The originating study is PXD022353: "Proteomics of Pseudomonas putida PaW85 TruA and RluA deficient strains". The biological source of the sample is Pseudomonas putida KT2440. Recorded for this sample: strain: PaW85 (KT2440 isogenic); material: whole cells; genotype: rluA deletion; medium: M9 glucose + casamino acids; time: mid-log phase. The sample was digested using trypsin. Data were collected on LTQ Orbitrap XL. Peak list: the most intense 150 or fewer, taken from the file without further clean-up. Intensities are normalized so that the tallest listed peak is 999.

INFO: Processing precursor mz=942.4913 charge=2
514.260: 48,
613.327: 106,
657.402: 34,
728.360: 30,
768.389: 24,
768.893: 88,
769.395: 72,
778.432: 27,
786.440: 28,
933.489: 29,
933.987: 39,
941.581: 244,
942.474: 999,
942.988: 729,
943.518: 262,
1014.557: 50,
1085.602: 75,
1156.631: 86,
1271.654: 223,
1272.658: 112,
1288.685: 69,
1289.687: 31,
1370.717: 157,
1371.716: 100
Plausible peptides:
1. AGAEGKVDAAEVEGLIQAR, probability 0.90
Theoretical neutral mass: 1882.9749 Da; Precursor mass error: -3.6 ppm; Share of listed intensity explained: 31%; Backbone bonds with an ion: 8 of 18; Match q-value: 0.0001; Source protein: Cysteine--tRNA ligase (cysS, Q88IU4); Position in protein: 403-421; Species: Pseudomonas putida; Order not shown by the fragments: A1-E4, G5-K6, E11-V12, G14-R19
Marked peaks: 657.402 (y6) | 786.440 (y7) | 1014.557 (y9) | 1085.602 (y10) | 1156.631 (y11) | 1271.654 (y12) | 1370.717 (y13) | 778.432 (y15 2+) | 514.260 (b6) | 613.327 (b7) | 728.360 (b8) | 933.489 (prec-H2O 2+) | 933.987 (prec-NH3 2+) | 1272.658 (y12 M+1) | 1371.716 (y13 M+1)